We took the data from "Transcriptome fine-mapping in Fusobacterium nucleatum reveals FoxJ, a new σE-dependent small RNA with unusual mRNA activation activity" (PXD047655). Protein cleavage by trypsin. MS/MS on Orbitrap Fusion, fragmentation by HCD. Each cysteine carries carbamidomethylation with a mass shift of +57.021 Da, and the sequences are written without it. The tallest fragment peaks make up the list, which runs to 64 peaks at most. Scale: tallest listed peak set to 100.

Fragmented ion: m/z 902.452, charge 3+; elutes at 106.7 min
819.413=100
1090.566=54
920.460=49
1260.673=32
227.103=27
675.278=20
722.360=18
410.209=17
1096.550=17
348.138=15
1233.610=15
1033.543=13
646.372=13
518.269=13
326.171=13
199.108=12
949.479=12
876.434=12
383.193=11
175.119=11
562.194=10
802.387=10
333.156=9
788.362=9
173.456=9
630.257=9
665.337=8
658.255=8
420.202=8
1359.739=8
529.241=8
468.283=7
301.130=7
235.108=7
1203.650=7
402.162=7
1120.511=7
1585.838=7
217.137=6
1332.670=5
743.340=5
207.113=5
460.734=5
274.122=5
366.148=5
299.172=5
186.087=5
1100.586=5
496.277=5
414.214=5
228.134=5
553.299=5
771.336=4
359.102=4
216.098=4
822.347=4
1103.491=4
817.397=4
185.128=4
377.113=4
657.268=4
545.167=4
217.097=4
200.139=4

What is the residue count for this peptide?
26 residues.

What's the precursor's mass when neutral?
Computed: 2704.334 Da. Method: (m/z − 1.00728) × 3.

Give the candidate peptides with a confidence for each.
ICSENAIFGQPEVGLGITPGFGGTQR
Confidence: 0.99

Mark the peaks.
819.41 (y8), 1090.57 (y11), 920.46 (y9), 1260.67 (y13), 227.10 (int(PE)), 675.28 (b6), 722.36 (y7), 410.21 (y8²⁺), 1033.54 (y10), 518.27 (y5), 326.17 (int(PEV)), 199.11 (int(TP)), 383.19 (int(PEVG)), 175.12 (y1), 802.39 (y8-NH3), 333.16 (a3), 788.36 (b7), 665.34 (y6), 658.26 (b6-NH3), 1359.74 (y14), 1203.65 (y12), 402.16 (int(SENA)), 1120.51 (b10), 1585.84 (y16), 460.73 (y9²⁺), 274.12 (b2), 299.17 (int(NAI)), 186.09 (int(NA)), 496.28 (int(PEVGL)), 228.13 (int(GLG)), 553.30 (int(PEVGLG)), 771.34 (b7-NH3), 359.10 (int(CSE-H2O)), 216.10 (int(GGT)), 1103.49 (b10-NH3), 185.13 (int(AI)), 377.11 (int(CSE)), 657.27 (b6-H2O)

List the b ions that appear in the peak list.
b2, b6, b7 and b10.

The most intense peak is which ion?
That peak, m/z 819.413, is y8: the last 8 residues (PGFGGTQR), charge 1+.

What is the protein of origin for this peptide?
Enoyl-CoA hydratase/isomerase family protein (crt, D5RAC1), residues 120 to 145.

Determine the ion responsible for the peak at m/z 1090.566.
m/z 1090.566 is due to y11, that is, the last 11 residues (GITPGFGGTQR), charge 1+.